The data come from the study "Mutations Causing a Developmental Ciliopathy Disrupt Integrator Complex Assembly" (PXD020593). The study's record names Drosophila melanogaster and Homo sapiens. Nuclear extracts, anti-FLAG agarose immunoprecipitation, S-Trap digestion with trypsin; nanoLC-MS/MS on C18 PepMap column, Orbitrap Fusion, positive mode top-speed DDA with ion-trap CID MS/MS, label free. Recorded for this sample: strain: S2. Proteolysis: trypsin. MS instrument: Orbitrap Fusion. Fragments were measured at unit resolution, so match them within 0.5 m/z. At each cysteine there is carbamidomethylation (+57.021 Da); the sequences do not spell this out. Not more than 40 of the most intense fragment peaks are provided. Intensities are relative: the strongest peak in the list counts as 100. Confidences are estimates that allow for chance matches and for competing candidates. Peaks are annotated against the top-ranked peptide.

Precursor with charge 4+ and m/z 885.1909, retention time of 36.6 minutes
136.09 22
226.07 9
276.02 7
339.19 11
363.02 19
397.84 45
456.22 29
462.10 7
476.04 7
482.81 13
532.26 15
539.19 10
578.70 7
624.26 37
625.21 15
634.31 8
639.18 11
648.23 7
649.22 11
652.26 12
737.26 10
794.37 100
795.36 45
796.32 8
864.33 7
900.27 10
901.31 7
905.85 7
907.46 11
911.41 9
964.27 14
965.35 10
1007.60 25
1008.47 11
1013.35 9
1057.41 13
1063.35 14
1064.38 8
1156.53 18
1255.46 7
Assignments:
624.26  y5
737.26  y6
900.27  y7
1013.35  y8
1007.60  y16++
1057.41  y17++
1156.53  y19++
639.18  b6
964.27  b9
482.81  b9++
1063.35  b10
532.26  b10++
649.22  b12++ or y11++
911.41  b16-NH3++ or b16-H2O++
136.09  immonium Y
625.21  y5 iso1
901.31  y7 iso1
965.35  b9 iso1
Candidates, best first:
1) MAHGELPLDVYAQVWQECLGQVLYLPSQHR, probability 0.90
Mods: only the fixed ones | Molecular formula: C159H241N43O45S2 | Mass error: +0.3 ppm | Explained intensity: 41% | Organism: Drosophila melanogaster